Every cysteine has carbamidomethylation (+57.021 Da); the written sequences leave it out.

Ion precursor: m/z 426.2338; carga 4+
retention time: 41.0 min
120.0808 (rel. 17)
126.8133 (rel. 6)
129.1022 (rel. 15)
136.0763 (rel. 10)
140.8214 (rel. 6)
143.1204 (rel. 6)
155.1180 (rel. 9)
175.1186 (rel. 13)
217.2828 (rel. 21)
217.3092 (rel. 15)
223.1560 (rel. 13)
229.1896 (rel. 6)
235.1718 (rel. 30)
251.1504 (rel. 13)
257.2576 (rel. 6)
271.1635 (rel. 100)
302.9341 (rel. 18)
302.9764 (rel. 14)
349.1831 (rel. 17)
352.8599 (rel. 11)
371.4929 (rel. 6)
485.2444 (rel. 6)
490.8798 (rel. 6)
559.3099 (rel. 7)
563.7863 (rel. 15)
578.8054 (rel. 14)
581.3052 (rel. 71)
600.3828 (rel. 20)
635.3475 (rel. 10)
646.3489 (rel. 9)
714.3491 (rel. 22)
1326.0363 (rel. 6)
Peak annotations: y1 (175.1186), y3 (349.1831), y5 (559.3099), y6 (646.3489), y10++ (581.3052), b4++ (271.1635), b8+++ (352.8599), b9-NH3++ (563.7863), F immonium (120.0808)
Call: LRRDPFRDSPLSSR
Certainty: 0.90
Alternatives: none in contention
Elemental formula: C72H120N26O22; Calculated mass: 1700.9070 Da; Error: -0.6 ppm; Explained intensity: 48%; Backbone bonds with an ion: 5 of 13; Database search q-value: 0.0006; Source protein: Heat shock protein beta-8 (HSPB8, Q9UJY1); Species: Homo sapiens; Neutral mass: 1700.906 Da

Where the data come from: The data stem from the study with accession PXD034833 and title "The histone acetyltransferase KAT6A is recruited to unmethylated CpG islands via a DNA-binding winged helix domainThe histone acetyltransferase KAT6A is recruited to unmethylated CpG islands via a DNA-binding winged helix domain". Sample species: Homo sapiens. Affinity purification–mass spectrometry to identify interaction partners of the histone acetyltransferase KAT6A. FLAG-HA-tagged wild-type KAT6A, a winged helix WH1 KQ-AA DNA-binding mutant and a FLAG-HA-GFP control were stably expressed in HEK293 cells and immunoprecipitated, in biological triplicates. Conditions of this sample: strain: HEK293; material: cells; extract: FLAG immunoprecipitation. Enzyme used for proteolysis: trypsin. Fragmentation was carried out by HCD, with Q Exactive HF as the instrument.